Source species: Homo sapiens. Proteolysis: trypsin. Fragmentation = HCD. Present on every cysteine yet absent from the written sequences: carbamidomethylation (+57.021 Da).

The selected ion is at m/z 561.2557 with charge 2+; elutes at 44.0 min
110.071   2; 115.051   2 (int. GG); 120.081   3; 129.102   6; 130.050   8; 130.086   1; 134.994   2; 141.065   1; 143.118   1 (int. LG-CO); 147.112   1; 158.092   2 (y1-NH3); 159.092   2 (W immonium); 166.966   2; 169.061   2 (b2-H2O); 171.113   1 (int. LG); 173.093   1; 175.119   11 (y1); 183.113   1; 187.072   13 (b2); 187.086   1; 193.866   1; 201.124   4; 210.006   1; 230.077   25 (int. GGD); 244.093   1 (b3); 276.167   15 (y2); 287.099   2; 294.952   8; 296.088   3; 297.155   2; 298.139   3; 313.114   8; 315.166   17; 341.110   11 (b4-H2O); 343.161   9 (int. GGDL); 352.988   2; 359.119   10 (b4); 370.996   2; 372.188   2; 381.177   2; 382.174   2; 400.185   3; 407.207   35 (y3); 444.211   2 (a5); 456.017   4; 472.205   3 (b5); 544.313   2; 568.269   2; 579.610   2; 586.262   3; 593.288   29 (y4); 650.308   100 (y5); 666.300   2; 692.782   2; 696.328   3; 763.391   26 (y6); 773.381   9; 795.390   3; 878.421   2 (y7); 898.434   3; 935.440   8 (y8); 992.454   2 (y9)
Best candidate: Q(+0.98)GGDLGWMTR - near certain, 99%
Elemental formula: C47H72N14O16S
Theoretical neutral mass: 1120.4971 Da
Protein: Peptidyl-prolyl cis-trans isomerase NIMA-interacting 4 (PIN4, Q9Y237)
Residues: 78-87
Observed mass: 1120.497 Da
Residues whose order the peaks leave open: none